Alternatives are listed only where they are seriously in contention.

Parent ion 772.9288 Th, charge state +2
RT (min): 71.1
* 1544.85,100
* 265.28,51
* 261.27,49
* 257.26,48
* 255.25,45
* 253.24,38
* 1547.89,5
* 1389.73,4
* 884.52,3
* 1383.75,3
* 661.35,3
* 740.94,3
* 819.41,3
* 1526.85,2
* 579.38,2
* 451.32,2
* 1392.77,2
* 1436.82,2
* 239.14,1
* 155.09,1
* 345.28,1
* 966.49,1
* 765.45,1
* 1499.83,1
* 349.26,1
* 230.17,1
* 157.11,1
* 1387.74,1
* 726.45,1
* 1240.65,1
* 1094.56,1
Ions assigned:
451.32,y1 +K(+304.21)
579.38,y2 +Q
726.45,y3 +F
884.52,y5 +GT
661.35,b4
819.41,b6 +GT
966.49,b7 +F
1094.56,b8 +Q
Suggested sequence: (+304.21)-PSGDGTFQK(+304.21) (75%) / anything else (25%)
Precursor neutral mass: 1543.843 Da

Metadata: The material is from Cricetulus griseus. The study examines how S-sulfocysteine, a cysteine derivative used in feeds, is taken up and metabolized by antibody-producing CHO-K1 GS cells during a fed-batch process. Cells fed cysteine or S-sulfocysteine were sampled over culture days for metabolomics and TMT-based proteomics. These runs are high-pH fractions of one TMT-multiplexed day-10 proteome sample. Sample conditions: run type: fraction series; strain: CHO-K1 GS; material: cells; extract: tryptic peptides, high pH reversed-phase fraction; fraction: fraction 3. The sample was digested using trypsin. Data were collected on timsTOF Pro.